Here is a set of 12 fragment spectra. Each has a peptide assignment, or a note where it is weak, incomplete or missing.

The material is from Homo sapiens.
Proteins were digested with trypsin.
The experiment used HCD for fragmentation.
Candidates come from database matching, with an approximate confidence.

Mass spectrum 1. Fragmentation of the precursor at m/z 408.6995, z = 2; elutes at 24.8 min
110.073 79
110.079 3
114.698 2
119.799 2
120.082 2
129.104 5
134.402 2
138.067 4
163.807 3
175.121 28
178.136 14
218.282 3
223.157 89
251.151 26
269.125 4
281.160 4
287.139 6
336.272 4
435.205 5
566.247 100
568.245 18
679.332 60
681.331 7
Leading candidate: HIMMER (fairly confident, 95%)
Modified residues: none
Theoretical neutral mass: 815.3782 Da
Mass error: +7.6 ppm
Peak annotations: 110.073 = imm(H), 175.121 = y1, 223.157 = a2, 251.151 = b2, 287.139 = y2-NH3, 435.205 = y3, 566.247 = y4, 679.332 = y5

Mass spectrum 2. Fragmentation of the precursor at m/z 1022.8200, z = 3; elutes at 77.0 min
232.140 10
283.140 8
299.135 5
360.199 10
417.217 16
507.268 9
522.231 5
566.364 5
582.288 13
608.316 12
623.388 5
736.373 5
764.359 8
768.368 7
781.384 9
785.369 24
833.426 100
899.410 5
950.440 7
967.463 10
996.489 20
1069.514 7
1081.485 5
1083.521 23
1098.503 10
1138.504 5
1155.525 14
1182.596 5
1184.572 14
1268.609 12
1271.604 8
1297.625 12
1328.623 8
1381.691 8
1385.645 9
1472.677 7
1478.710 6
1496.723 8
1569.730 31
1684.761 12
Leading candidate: QAPGQGLEWMGIIN(deam)PSGGSTSYAQKFQGR (leaning, 65%); else QAPGQGLEWMGIINPSGGSTSYAQ(deam)KFQGR (doubtful, 15%); else QAPGQGLEWMGIINPSGGSTSYAQKFQGR at M+1 (doubtful, 10%)
Peak annotations for the first candidate: 232.140 = y2, 283.140 = PGQ internal, 299.135 = PSGG internal, 360.199 = y3, 507.268 = y4, 522.231 = b6-NH3, 582.288 = PGQGLE internal, 764.359 = b8-NH3, 781.384 = b8, 950.440 = b9-NH3, 967.463 = b9, 1081.485 = b10-NH3, 1098.503 = b10, 1138.504 = b11-NH3, 1155.525 = b11, 1268.609 = b12, 1271.604 = b25-H2O++, 1381.691 = b13, 1478.710 = b14-H2O, 1496.723 = b14

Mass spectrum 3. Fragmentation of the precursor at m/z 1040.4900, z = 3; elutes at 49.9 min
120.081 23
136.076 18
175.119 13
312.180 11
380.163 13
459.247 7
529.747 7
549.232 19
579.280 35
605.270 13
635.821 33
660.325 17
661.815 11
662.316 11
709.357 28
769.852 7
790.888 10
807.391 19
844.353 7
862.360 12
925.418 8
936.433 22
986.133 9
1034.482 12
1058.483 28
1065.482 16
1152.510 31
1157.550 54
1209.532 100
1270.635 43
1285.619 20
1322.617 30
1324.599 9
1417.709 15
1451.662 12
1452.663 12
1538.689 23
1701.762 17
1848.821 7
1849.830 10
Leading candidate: YPSSNPESPVVIFYSEIGSEEFSNFHR at M+1 (fairly confident, 90%)
Modified residues: none
Theoretical neutral mass: 3117.4356 Da
Peak annotations: 120.081 = imm(F), 136.076 = imm(Y), 175.119 = y1, 312.180 = y2, 459.247 = y3, 549.232 = b5, 605.270 = y10++, 660.325 = y5, 661.815 = y11++, 662.316 = y11++ M+1, 769.852 = y13++, 807.391 = y6, 844.353 = b8-H2O, 862.360 = b8, 936.433 = y7, 1034.482 = precursor-NH3+++, 1058.483 = b10, 1065.482 = y8, 1152.510 = y9, 1157.550 = b11, 1209.532 = y10, 1270.635 = b12, 1285.619 = y22++, 1322.617 = y11, 1417.709 = b13, 1451.662 = y12, 1452.663 = y12 M+1, 1538.689 = y13, 1701.762 = y14, 1848.821 = y15, 1849.830 = y15 M+1

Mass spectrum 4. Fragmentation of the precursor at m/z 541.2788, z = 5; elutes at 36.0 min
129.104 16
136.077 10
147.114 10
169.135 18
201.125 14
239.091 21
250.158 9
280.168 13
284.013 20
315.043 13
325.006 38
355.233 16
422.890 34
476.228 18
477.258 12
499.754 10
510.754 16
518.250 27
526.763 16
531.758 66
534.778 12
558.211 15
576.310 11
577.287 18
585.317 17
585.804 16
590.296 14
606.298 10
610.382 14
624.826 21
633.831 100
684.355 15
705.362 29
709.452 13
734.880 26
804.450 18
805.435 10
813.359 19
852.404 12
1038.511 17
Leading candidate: VPHLEEVM(ox)SPVTTPTDEDVGHRIK (confident, 99%)
Modified residues: oxidation on M8
Theoretical neutral mass: 2701.3381 Da
Mass error: +7.2 ppm
Peak annotations: 129.104 = y1-H2O, 147.114 = y1, 169.135 = a2, 201.125 = VT internal, 355.233 = y6++, 422.890 = y11+++, 510.754 = b9-H2O++, 534.778 = y9++, 558.211 = PTDED internal, 610.382 = y5, 624.826 = y11-H2O++, 633.831 = y11++, 684.355 = y12++, 705.362 = b6, 709.452 = y6, 734.880 = y13++, 1038.511 = b9

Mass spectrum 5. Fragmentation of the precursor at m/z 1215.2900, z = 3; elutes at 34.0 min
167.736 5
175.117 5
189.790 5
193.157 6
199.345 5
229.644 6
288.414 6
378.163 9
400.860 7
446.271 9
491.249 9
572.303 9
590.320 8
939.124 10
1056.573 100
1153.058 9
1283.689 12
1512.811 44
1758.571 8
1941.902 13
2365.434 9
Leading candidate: TEFLVQMQGVGNNNDGTLVLGATNIPWVLDSAIR at M+1 (tentative, 50%)
Peak annotations: 175.117 = y1, 378.163 = b3, 446.271 = y4, 491.249 = b4, 572.303 = b5-H2O, 590.320 = b5, 1056.573 = y9, 1283.689 = y11, 1512.811 = y14

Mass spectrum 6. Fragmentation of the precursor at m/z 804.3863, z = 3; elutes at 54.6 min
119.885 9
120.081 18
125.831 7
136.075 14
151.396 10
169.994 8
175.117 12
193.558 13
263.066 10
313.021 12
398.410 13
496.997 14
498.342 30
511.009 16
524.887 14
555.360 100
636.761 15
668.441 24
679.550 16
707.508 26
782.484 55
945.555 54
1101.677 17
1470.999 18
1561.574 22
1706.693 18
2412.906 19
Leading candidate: DM(ox)AEEGVLEEAEFYNIGPLIR (fairly confident, 90%)
Modified residues: oxidation on M2
Theoretical neutral mass: 2410.1362 Da
Mass error: +0.3 ppm
Peak annotations: 120.081 = imm(F), 136.075 = imm(Y), 175.117 = y1, 263.066 = b2, 498.342 = y4, 555.360 = y5, 668.441 = y6, 782.484 = y7, 945.555 = y8

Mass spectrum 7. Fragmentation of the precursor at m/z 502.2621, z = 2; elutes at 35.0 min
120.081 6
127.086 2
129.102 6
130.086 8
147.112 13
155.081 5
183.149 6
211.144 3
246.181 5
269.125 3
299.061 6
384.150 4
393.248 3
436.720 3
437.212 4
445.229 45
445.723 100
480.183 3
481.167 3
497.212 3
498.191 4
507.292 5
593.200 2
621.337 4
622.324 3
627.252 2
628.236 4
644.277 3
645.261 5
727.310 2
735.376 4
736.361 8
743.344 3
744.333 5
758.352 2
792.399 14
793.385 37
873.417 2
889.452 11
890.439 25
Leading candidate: IPGN(deam)NNFVK (tentative, 55%); else IPGNN(deam)NFVK (tentative, 40%)
Too few site-determining ions to place the modification firmly.
Peak annotations for the first candidate: 120.081 = imm(F), 127.086 = PG-CO internal, 129.102 = y1-H2O, 130.086 = y1-NH3, 147.112 = y1, 155.081 = PG internal, 183.149 = a2, 211.144 = b2, 246.181 = y2, 384.150 = PGN(deam)N internal, 393.248 = y3, 437.212 = y8-NH3++, 445.723 = y8++, 498.191 = PGN(deam)NN internal, 507.292 = y4, 621.337 = y5, 645.261 = PGN(deam)NNF internal, 736.361 = y6, 758.352 = b7, 793.385 = y7, 873.417 = y8-NH3, 890.439 = y8

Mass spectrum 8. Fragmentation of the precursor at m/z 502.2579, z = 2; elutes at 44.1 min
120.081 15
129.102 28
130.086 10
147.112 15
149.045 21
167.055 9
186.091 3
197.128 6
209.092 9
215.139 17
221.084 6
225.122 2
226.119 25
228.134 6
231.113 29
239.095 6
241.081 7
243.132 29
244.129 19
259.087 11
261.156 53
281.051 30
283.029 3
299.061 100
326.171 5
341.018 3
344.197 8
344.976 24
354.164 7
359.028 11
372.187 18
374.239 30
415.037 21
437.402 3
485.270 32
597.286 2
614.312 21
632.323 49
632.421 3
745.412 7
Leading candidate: (pyro)-QFLEEINK (confident, 99%)
Modified residues: cyclisation to pyroglutamate on the N-terminus
Theoretical neutral mass: 1002.5022 Da
Mass error: -1.0 ppm
Peak annotations: 120.081 = imm(F), 129.102 = y1-H2O, 130.086 = y1-NH3, 147.112 = y1, 215.139 = LE-CO internal, 225.122 = LE-H2O internal, 228.134 = IN internal, 231.113 = a2, 243.132 = LE internal, 244.129 = y2-NH3, 261.156 = y2, 344.197 = a3, 372.187 = b3, 374.239 = y3, 485.270 = y4-H2O, 614.312 = y5-H2O, 632.323 = y5, 745.412 = y6

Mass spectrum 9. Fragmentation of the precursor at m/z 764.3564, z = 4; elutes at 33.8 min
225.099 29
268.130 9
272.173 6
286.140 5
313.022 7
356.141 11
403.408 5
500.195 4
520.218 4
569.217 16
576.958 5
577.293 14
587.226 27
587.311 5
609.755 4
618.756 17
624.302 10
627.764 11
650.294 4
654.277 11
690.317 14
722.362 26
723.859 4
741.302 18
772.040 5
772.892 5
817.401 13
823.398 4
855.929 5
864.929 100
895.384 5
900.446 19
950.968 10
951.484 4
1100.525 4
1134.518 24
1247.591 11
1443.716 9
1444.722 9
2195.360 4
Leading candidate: SHMSGSPGPGGSNTAPSTPVIGGSDKPGMEEK at M+1 (fairly confident, 90%)
Modified residues: none
Theoretical neutral mass: 3052.3866 Da
Peak annotations: 225.099 = b2, 268.130 = PST-H2O internal, 286.140 = PST internal, 356.141 = b3, 500.195 = b5, 520.218 = b12++, 569.217 = b6-H2O, 576.958 = y17+++, 577.293 = y17+++ M+1, 587.226 = b6, 618.756 = b14-H2O++, 624.302 = y12++, 627.764 = b14++, 654.277 = b15-H2O++, 690.317 = y6, 722.362 = y14++, 741.302 = b8, 772.892 = y15++, 855.929 = y17-H2O++, 864.929 = y17++, 895.384 = b10, 900.446 = y18++, 950.968 = y19++, 1134.518 = y11, 1247.591 = y12, 1443.716 = y14, 1444.722 = y14 M+1

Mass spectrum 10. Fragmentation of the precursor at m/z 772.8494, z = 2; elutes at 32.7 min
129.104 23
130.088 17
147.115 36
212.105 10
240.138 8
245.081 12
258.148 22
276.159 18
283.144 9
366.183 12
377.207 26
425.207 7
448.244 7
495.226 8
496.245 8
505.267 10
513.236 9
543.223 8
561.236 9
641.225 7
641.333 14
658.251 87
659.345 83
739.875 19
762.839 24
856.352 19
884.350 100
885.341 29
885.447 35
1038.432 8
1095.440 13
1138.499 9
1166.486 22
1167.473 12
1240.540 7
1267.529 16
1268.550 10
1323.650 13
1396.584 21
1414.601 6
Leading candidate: LC(cam)N(deam)RDPEPGGATEK (leaning, 80%); else LC(cam)NRDPEPGGATEK at M+1 (doubtful, 5%)
Either deamidation, or the instrument picked a heavier isotope.
Peak annotations for the first candidate: 129.104 = y1-H2O, 130.088 = y1-NH3, 147.115 = y1, 212.105 = PGG internal, 258.148 = y2-H2O, 276.159 = y2, 283.144 = PGGA internal, 377.207 = y3, 448.244 = y4, 505.267 = y5, 513.236 = PGGATE internal, 641.333 = y7-H2O, 659.345 = y7, 885.447 = y9, 1414.601 = y13-NH3

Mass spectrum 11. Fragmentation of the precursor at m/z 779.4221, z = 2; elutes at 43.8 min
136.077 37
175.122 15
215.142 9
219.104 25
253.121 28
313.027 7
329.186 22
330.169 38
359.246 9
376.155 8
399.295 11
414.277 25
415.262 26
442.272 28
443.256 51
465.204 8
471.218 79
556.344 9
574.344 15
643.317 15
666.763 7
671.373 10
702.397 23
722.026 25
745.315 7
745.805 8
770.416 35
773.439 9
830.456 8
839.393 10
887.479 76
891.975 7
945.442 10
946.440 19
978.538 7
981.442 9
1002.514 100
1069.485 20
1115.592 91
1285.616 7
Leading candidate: LTN(deam)ILDGGAQNTALR (confident, 99%)
Modified residues: deamidation on N3
Theoretical neutral mass: 1556.8158 Da
Mass error: +8.9 ppm
Peak annotations: 175.122 = y1, 215.142 = b2, 330.169 = b3, 359.246 = y3, 415.262 = a4, 443.256 = b4, 556.344 = b5, 574.344 = y5, 671.373 = b6, 702.397 = y6, 770.416 = precursor-H2O++, 773.439 = y7, 830.456 = y8, 887.479 = y9, 1002.514 = y10, 1115.592 = y11

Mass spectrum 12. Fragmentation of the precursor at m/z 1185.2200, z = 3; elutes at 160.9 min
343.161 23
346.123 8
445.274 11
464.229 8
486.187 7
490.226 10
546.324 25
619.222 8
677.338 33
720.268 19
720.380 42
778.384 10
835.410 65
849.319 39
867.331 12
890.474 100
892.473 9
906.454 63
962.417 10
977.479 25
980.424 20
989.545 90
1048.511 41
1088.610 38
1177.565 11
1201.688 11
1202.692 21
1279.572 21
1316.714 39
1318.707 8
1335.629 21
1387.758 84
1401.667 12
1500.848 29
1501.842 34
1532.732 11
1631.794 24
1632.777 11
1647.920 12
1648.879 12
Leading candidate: NDLFLSEVFHQAMVDVNEEGTEAAAGTGGVMTGR at M+1 (fairly confident, 90%)
Modified residues: none
Theoretical neutral mass: 3551.6297 Da
Peak annotations: 343.161 = b3, 464.229 = y4, 490.226 = b4, 677.338 = y7, 778.384 = y8, 835.410 = y9, 906.454 = y10, 977.479 = y11, 1048.511 = y12, 1177.565 = y13, 1279.572 = b23-H2O++, 1335.629 = y15, 1401.667 = b12, 1532.732 = b13, 1631.794 = b14